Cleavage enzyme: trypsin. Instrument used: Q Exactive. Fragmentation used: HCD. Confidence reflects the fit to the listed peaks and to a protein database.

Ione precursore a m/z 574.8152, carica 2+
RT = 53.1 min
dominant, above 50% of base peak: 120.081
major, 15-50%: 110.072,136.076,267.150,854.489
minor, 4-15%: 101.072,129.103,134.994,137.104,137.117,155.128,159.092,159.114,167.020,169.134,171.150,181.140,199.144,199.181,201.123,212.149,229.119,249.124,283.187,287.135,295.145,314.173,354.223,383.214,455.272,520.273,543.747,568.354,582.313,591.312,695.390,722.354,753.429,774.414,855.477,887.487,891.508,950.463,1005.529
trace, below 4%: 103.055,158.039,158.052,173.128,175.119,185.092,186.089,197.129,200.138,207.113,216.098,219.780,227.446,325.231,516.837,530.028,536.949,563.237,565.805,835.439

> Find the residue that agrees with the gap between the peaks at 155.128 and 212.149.
The difference is 57.021, which corresponds to glycine (G), residue mass 57.021.

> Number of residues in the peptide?
11 residues in total.

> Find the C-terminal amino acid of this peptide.
Lysine (K)

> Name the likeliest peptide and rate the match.
* FFTGQITAAGK[+8.0142] | 99%

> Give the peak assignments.
immonium Q	101.072
immonium F	120.081
y1-H2O	137.117
y1	155.128
int. GQ	186.089
y2	212.149
int. FT	249.124
a2	267.150
y3	283.187
int. TGQ	287.135
b2	295.145
y4	354.223
y5	455.272
prec-H2O²⁺	565.805
y6	568.354
y8	753.429
y9	854.489

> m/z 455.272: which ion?
m/z 455.272, ion y5, the last 5 residues (TAAGK), charge 1+.

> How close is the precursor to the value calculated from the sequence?
Expected m/z 574.8131; deviation +3.6 ppm.